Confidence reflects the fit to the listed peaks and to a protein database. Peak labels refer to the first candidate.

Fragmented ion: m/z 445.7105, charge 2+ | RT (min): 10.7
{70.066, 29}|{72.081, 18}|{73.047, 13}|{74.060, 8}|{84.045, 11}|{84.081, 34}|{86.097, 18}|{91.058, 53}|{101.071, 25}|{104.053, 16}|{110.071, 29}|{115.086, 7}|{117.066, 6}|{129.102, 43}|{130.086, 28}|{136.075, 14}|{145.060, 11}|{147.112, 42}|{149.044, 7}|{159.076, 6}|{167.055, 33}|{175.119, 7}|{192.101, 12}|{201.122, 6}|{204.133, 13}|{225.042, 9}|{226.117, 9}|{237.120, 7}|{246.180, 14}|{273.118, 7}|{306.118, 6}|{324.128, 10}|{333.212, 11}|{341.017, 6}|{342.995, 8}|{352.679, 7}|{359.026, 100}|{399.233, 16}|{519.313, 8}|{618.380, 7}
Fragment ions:
- 147.112: y(1) +K
- 352.679: y(6)++
- 324.128: b(3) +GEH
- 129.102: y(1)-H2O
- 130.086: y(1)-NH3
- 306.118: b(3)-H2O
- 159.076: a(2)
- 84.045: Imm-E-H2O
- 84.081: Imm-K-NH3
- 104.053: Imm-M
- 110.071: Imm-H
Best match: GEHFAAMK [90%]
Mods: none; Formula: C39H59N11O11S; Theoretical neutral mass: 889.4116 Da; Matched intensity: 32%; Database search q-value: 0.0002; Protein match: Adenosylhomocysteinase (ahcY, A0A0K2G8F8); Measured neutral mass: 889.406 Da; Order taken from the database: G1-E2, F4-M7

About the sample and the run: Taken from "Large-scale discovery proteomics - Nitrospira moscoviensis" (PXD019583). Source organism: Nitrospira moscoviensis. Conditions of this sample: run type: fraction series; strain: M-1; genome: NZ_CP011801.1; material: cells; medium: NOB mineral salts medium with nitrite; setting: membrane bioreactor, steady state; extract: soluble protein fraction, high pH reversed-phase fractionated; fraction: high pH fraction 2. Cleavage enzyme: trypsin. The measurements were made on Q Exactive.